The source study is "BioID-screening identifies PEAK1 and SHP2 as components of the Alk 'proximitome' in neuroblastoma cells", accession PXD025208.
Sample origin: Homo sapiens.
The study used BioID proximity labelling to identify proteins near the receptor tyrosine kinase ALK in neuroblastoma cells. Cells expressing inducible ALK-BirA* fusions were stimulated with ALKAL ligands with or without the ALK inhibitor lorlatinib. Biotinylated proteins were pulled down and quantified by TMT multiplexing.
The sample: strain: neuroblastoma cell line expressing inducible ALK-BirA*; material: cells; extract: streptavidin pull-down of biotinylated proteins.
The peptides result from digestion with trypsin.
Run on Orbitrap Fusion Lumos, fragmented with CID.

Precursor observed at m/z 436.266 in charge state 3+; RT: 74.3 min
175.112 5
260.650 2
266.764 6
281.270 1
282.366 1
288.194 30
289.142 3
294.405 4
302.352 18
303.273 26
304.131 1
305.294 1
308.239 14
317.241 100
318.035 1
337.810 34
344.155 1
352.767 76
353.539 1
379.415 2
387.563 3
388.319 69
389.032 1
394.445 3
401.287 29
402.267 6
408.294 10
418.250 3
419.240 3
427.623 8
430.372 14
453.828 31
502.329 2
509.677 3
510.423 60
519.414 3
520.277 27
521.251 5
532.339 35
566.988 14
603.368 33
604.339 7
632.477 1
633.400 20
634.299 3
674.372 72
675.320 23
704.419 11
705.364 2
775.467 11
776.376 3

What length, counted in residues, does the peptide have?
The peptide has 9 residues.

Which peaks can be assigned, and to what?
{"y(1)": 175.11, "y(2)": 288.19, "y(3)": 401.29, "y(4)": 532.34, "y(5)": 603.37, "b(3)": 633.40, "b(4)": 704.42, "b(5)": 775.47}

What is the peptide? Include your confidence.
{"[TMTpro]-NTLAAMLIR": "near certain"}